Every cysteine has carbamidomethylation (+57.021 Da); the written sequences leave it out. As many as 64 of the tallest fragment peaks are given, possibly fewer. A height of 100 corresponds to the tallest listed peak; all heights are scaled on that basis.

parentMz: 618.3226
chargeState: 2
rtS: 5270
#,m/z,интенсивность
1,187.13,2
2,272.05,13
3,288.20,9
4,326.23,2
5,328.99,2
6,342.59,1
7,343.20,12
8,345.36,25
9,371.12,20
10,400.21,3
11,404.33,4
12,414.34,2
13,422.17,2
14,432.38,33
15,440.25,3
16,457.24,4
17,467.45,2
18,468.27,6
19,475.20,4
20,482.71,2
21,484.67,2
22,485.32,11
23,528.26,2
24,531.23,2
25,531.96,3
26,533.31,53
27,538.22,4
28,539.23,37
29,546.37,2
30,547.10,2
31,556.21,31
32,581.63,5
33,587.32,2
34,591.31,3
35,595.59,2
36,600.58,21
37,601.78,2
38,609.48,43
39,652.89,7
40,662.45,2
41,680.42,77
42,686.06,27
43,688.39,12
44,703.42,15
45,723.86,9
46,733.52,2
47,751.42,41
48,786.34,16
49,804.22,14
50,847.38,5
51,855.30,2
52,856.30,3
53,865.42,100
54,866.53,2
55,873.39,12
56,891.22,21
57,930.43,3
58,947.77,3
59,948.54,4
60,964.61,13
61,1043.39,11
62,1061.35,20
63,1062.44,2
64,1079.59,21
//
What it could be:
1. GVDVNAFTSGLR [99%]
Elemental formula: C53H86N16O18
Calculated monoisotopic mass: 1234.6306 Da
Precursor mass error: +0.0 ppm
Intensity explained: 83%
Protein's organism: Trichonephila clavipes
Residues whose order the peaks leave open: G1-V2
Fragment assignments: 288.20 -> y(2), 345.36 -> y(3), 432.38 -> y(4), 533.31 -> y(5), 680.42 -> y(6), 751.42 -> y(7), 865.42 -> y(8), 964.61 -> y(9), 482.71 -> y(9)^2, 1079.59 -> y(10), 272.05 -> b(3), 371.12 -> b(4), 485.32 -> b(5), 556.21 -> b(6), 703.42 -> b(7), 804.22 -> b(8), 891.22 -> b(9), 948.54 -> b(10), 1061.35 -> b(11), 414.34 -> y(4)-H2O, 847.38 -> y(8)-H2O, 468.27 -> b(5)-NH3, 538.22 -> b(6)-H2O, 539.23 -> b(6)-NH3, 786.34 -> b(8)-H2O, 873.39 -> b(9)-H2O, 930.43 -> b(10)-H2O, 1043.39 -> b(11)-H2O, 343.20 -> a(4), 457.24 -> a(5), 528.26 -> a(6), 609.48 -> p-H2O^2, 866.53 -> y(8) M+1

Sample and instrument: The specimen is from Trichonephila clavipes. The sample: material: dragline silk. Protein cleavage by trypsin. Instrument = LTQ Orbitrap. MS2 resolution: low (0.5 m/z tolerance).